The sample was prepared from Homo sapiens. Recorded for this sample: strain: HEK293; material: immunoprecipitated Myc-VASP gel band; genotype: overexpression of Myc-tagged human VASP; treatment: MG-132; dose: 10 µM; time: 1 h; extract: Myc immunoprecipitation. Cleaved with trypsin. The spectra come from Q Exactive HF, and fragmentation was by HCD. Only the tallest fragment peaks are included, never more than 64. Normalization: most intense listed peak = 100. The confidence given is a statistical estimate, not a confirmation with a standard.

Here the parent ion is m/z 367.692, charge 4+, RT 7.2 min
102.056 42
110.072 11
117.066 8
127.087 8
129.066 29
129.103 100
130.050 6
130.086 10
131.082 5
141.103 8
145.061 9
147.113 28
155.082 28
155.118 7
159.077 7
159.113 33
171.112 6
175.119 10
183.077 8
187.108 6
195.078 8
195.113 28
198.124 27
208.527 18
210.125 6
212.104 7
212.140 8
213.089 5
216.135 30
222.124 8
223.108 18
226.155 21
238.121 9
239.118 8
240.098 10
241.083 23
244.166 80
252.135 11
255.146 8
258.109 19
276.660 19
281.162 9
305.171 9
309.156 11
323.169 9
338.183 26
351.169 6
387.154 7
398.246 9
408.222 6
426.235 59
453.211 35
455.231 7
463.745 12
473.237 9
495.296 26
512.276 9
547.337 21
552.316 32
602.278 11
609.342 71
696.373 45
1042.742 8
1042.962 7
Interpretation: VSKQEEASGGPT(-h2o)APK
ID confidence: good, 85%
Chemical formula: C62H102N18O23
Matched intensity: 54%
Bond coverage: 8 of 14
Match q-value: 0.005
Source protein: Vasodilator-stimulated phosphoprotein (VASP, P50552)
Protein positions: 238-252
Taxon: Homo sapiens
Residues whose order the peaks leave open: V1-S2, K3-A7, T12-A13
Assigned peaks:
102.056 → Imm-E
129.103 → y1-H2O
130.086 → y1-NH3
147.113 → y1
159.113 → a2
187.108 → b2
212.104 → internal GGP
226.155 → y2-H2O
238.121 → internal GPT(-h2o)
244.166 → y2
252.135 → internal PT(-h2o)A
276.660 → y6 2+
305.171 → y7 2+
309.156 → internal GPT(-h2o)A
387.154 → internal QEE
398.246 → y4
426.235 → b4-NH3
473.237 → internal SKQE
495.296 → y5
552.316 → y6
609.342 → y7
696.373 → y8